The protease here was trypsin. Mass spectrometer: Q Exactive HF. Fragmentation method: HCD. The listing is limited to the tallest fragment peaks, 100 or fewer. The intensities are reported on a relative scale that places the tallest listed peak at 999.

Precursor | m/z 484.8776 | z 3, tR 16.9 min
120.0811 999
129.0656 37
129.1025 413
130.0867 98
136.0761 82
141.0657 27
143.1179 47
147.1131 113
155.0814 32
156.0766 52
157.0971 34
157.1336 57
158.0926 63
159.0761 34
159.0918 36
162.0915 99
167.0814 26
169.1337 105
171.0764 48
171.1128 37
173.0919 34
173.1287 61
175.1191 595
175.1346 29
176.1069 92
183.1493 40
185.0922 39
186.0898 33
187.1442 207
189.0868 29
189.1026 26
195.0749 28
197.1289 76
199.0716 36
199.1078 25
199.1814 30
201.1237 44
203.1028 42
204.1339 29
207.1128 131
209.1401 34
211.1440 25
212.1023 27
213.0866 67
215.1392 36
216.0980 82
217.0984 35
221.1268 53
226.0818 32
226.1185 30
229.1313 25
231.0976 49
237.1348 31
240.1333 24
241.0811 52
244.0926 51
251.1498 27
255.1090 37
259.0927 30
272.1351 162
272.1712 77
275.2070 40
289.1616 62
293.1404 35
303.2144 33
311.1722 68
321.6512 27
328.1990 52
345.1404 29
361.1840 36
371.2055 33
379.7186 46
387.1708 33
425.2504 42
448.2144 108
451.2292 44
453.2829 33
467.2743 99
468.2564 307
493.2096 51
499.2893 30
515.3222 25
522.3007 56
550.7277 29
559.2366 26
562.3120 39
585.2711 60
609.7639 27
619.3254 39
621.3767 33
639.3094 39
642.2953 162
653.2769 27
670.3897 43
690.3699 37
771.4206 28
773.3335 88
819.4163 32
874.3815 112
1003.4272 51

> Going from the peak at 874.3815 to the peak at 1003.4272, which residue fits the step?
The interval measures 129.0457 and matches glutamate (E), residue mass 129.0426.

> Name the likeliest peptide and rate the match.
FSTNETMGHSADR - secure

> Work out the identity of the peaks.
* 120.0811 = immonium F
* 175.1191 = y1
* 642.2953 = y6
* 272.1351 = y2-H2O
* 207.1128 = a2
* 874.3815 = y8
* 448.2144 = y4
* 773.3335 = y7
* 216.0980 = y4-NH3++
* 213.0866 = int. ET-H2O
* 158.0926 = y1-NH3
* 585.2711 = y5
* 493.2096 = y9-H2O++
* 244.0926 = int. NE
* 1003.4272 = y9
* 231.0976 = int. ET
* 171.0764 = int. ST-H2O
* 203.1028 = int. ET-CO
* 361.1840 = y3
* 293.1404 = y5++
* 217.0984 = b2-H2O
* 159.0761 = int. SA
* 387.1708 = y7++
* 226.0818 = int. NE-H2O
* 345.1404 = int. TNE
* 550.7277 = y10-NH3++
* 189.0868 = int. ST
* 321.6512 = y6++
* 141.0657 = int. SA-H2O
* 653.2769 = y12++
* 609.7639 = y11++
* 559.2366 = y10++

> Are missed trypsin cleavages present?
No site was missed.